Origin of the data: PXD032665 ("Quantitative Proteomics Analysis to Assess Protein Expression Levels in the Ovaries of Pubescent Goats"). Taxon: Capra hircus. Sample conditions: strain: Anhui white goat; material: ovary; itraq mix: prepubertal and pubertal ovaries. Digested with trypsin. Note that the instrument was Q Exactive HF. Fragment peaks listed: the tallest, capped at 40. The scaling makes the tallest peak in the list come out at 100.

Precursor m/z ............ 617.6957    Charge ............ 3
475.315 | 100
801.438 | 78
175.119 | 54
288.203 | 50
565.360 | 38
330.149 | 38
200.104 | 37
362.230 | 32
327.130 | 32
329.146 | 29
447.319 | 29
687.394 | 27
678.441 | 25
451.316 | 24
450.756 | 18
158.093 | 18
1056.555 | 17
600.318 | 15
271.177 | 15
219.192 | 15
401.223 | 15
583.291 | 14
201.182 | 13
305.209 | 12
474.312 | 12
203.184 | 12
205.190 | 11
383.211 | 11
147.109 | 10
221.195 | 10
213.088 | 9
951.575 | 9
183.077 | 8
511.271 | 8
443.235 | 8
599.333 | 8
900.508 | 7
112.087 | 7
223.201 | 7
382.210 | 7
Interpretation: [iTRAQ8plex]-GLPDNVSSVLNK[iTRAQ8plex] [0.99]
Mods: an iTRAQ 8-plex tag on the N-terminus and an iTRAQ 8-plex tag on K12
Explained intensity: 53%
Backbone bonds with an ion: 8 of 11
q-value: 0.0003
Organism: Capra hircus
Observed mass: 1850.065 Da
Stretches of unproven order: P3-D4, S7-V9
Explained peaks: 213.088 [PD internal]; 305.209 [tag ion]; 327.130 [PDN internal]; 329.146 [DNV internal]; 362.230 [b1]; 447.319 [a2]; 451.316 [y1]; 475.315 [b2]; 565.360 [y2]; 678.441 [y3]; 687.394 [b4]; 801.438 [b5]; 900.508 [b6]; 951.575 [y6]; 1056.555 [b8-H2O]